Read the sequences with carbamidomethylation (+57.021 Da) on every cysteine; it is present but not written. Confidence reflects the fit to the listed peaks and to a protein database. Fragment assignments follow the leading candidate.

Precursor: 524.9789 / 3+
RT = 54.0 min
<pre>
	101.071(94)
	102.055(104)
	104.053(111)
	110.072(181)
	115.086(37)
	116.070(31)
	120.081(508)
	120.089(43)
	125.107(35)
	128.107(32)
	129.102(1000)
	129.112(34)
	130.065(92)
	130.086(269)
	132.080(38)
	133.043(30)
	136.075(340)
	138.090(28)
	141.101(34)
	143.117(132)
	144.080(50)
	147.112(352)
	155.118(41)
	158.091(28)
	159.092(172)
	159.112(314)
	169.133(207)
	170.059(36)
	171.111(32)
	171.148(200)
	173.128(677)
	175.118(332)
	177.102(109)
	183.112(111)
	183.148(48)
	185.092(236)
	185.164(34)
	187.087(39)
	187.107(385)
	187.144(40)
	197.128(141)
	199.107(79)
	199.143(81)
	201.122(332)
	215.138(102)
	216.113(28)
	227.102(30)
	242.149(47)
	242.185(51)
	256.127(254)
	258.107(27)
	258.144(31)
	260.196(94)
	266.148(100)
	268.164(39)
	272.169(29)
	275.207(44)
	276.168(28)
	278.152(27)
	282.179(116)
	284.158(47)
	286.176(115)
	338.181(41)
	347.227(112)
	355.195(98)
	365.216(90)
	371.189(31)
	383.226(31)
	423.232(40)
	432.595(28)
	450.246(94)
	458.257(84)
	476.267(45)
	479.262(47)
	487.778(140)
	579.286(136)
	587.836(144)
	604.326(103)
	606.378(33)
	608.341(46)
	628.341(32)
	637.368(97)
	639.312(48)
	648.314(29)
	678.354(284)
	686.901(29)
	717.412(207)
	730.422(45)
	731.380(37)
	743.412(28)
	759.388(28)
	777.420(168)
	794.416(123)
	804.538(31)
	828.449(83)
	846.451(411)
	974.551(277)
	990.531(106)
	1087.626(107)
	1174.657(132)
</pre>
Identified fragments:
147.11  y1
260.20  y2
347.23  y3
476.27  y4
604.33  y5
717.41  y6
846.45  y7
974.55  y8
487.78  y8++
1087.63  y9
1174.66  y10
587.84  y10++
637.37  y11++
686.90  y12++
730.42  y13++
201.12  b2
129.10  y1-H2O
130.09  y1-NH3
242.19  y2-H2O
458.26  y4-H2O
828.45  y7-H2O
479.26  y8-NH3++
183.11  b2-H2O
282.18  b3-H2O
173.13  a2
268.16  int SVV-H2O
286.18  int SVV
371.19  int EIQ
101.07  Imm-Q
102.06  Imm-E
Best hit: LSVVSLKEIQESLK (almost certain)
Mods: none; Formula: C70H125N17O23; Calculated monoisotopic mass: 1571.9134 Da; Matched intensity: 45%; Bonds covered: 13 of 13; From protein: Kinetochore protein Nuf2 (NUF2, Q9BZD4); Protein positions: 228-241; Neutral mass: 1571.915 Da

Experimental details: Sample: Homo sapiens. Cytoplasmic protein fraction of SW480 cells; shotgun bottom-up proteomics on a Q Exactive. Sample details: strain: SW480; material: cells; health: colon carcinoma; treatment: KP1339; extract: cytoplasmic fraction; method: Q Exactive shotgun proteomics. The peptides come from proteins digested with trypsin. Which fragmentation method? HCD.